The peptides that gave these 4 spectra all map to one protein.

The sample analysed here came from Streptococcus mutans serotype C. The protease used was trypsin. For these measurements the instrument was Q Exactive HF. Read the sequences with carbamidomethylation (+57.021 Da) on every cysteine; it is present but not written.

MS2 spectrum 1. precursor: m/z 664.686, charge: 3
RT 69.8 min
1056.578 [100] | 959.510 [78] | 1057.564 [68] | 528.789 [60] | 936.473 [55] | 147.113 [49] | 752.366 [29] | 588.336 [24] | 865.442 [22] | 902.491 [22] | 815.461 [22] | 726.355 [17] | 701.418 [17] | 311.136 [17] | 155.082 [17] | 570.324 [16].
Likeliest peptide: TPDKYFLAPGSNIQEAIK
P(correct): 99%
Annotation:
- 1056.578: y10
- 959.510: y9
- 528.789: y10²⁺
- 936.473: b8
- 147.113: y1
- 752.366: b6
- 588.336: y5
- 865.442: b7
- 902.491: y8
- 815.461: y7
- 701.418: y6
- 311.136: internal YF
- 155.082: internal PG
- 570.324: y5-H2O

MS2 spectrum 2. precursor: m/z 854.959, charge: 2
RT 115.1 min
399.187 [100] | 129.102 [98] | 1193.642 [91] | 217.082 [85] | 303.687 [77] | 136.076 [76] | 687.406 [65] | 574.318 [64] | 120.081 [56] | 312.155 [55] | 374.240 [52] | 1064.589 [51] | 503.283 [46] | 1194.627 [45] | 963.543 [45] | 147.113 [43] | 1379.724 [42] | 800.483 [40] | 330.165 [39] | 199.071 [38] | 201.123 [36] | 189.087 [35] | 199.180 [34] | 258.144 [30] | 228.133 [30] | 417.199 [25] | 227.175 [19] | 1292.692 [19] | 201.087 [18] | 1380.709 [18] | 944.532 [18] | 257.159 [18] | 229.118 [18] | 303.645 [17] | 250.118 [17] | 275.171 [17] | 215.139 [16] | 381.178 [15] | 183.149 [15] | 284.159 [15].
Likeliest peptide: DTLSVETYLLAEVQK
P(correct): 90%
Annotation:
- 399.187: b4-H2O
- 129.102: y1-H2O
- 1193.642: y10
- 217.082: b2
- 136.076: imm. Y
- 687.406: y6
- 574.318: y5
- 312.155: b3-H2O
- 374.240: y3
- 1064.589: y9
- 503.283: y4
- 963.543: y8
- 147.113: y1
- 1379.724: y12
- 800.483: y7
- 330.165: b3
- 199.071: b2-H2O
- 201.123: internal LS
- 189.087: a2
- 199.180: internal LL-CO
- 258.144: y2-NH3
- 228.133: internal VQ
- 417.199: b4
- 227.175: internal LL
- 1292.692: y11
- 201.087: internal AE
- 257.159: y2-H2O
- 229.118: internal VE
- 275.171: y2
- 215.139: internal TL

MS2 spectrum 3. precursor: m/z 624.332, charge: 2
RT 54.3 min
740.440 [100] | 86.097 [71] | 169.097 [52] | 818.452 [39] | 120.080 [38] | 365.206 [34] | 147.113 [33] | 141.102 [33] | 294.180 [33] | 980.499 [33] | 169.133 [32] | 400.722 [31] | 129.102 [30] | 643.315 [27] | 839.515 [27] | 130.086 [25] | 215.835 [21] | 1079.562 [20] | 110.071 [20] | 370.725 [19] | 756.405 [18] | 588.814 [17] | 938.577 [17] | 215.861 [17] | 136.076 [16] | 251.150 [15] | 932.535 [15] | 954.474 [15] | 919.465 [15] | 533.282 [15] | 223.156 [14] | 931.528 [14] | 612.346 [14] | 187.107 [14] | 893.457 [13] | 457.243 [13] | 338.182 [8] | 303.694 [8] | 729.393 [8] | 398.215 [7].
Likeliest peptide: APVSHIWYFK
P(correct): 99%
Annotation:
- 86.097: imm. L/I
- 169.097: b2
- 120.080: imm. F
- 147.113: y1
- 141.102: a2
- 294.180: y2
- 980.499: y7
- 129.102: y1-H2O
- 643.315: y4
- 130.086: y1-NH3
- 1079.562: y8
- 110.071: imm. H
- 756.405: y5
- 588.814: y9²⁺
- 136.076: imm. Y
- 954.474: b8
- 187.107: internal VS
- 893.457: y6
- 457.243: y3
- 338.182: internal SHI
Likely co-fragmented peptide: HIAPNLTAIVVPGSRPVK (3+), giving b2 251.150, b5 533.282, y7 740.440, b8 818.452, b9 931.528, y9 938.577

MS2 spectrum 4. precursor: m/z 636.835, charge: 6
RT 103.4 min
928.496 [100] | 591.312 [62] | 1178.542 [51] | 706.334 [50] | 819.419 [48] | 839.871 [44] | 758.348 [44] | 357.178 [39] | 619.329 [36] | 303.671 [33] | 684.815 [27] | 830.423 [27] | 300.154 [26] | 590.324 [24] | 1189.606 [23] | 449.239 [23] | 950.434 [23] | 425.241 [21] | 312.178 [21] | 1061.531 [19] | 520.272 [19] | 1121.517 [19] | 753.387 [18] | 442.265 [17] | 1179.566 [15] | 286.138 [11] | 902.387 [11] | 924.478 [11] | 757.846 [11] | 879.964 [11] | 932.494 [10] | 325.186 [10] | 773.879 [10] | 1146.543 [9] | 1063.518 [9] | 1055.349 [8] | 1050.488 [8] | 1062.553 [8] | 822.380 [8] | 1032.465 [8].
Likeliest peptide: DLGYYHSTLAGLTVGIADIPVIDNKQEIIDAAHHR
P(correct): 99%
Annotation:
- 928.496: y16²⁺
- 591.312: y5
- 1178.542: b11
- 706.334: y6
- 819.419: y7
- 357.178: internal GIAD
- 619.329: y16³⁺
- 830.423: y14²⁺
- 300.154: internal IAD
- 1189.606: y10
- 449.239: y3
- 425.241: internal DIPV
- 312.178: y2
- 1061.531: y9
- 520.272: y4
- 1121.517: b10
- 286.138: b3
- 879.964: y15²⁺
- 932.494: y8
- 773.879: y13²⁺
- 1050.488: b9
- 1032.465: b9-H2O

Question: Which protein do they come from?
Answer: DNA-directed RNA polymerase subunit beta' (rpoC, Q8DS47).

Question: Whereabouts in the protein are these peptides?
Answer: APVSHIWYFK (99-108), TPDKYFLAPGSNIQEAIK (591-608), DLGYYHSTLAGLTVGIADIPVIDNKQEIIDAAHHR (646-680), DTLSVETYLLAEVQK (1042-1056).

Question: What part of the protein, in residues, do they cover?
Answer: Out of 1209 residues, 78; that is 6%.